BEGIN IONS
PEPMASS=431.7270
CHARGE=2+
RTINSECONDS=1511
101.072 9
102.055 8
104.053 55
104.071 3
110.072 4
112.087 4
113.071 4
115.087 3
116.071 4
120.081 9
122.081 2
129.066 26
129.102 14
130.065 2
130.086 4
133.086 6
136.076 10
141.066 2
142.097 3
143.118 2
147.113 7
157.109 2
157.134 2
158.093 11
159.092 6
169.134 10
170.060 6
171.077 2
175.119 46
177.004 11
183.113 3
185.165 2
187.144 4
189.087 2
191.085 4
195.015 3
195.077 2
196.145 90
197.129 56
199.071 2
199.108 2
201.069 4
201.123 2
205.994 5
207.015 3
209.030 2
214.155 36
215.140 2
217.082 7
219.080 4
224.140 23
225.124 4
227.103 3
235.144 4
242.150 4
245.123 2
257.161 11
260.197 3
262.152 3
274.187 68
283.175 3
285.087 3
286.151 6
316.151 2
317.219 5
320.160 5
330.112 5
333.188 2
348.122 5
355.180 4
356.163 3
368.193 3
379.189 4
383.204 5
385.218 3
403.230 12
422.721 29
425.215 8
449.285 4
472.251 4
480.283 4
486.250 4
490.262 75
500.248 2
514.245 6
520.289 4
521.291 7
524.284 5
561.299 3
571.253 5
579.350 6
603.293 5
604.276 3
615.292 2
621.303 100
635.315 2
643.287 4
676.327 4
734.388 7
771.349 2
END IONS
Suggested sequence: QLMSEVR
Confidence in the match: 0.70
Close rivals: QIMSEVR (0.25)
These differ only by I and L, which have the same mass.
Measured neutral mass: 861.439 Da
Marked peaks (top candidate): y5 = 621.303 | y4 = 490.262 | y2 = 274.187 | imm(M) = 104.053 | y1 = 175.119 | a2 = 214.155 | parent-H2O^2 = 422.721 | b2-H2O = 224.140 | y3 = 403.230 | y1-NH3 = 158.093 | y2-NH3 = 257.161 | a1 = 101.072 | imm(E) = 102.055 | int(SE) = 217.082 | y6 = 734.388 | int(MSE) = 348.122 | y5-H2O = 603.293 | int(MSE-H2O) = 330.112 | b5-H2O = 571.253 | imm(R-NH3) = 112.087 | y4-H2O = 472.251 | b3-H2O = 355.180 | b2 = 242.150 | b2-NH3 = 225.124 | int(MS) = 219.080 | int(MS-CO) = 191.085 | int(MS-H2O) = 201.069 | y5-NH3 = 604.276 | y3-H2O = 385.218 | b3-NH3 = 356.163 | y1-H2O = 157.109 | int(SE-CO) = 189.087 | int(SE-H2O) = 199.071 | int(SEV) = 316.151

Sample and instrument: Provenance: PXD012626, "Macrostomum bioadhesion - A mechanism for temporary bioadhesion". Sample from Macrostomum lignano. Conditions of this sample: strain: DV1. Protease used: trypsin. The spectra come from Q Exactive, and fragmentation was by HCD.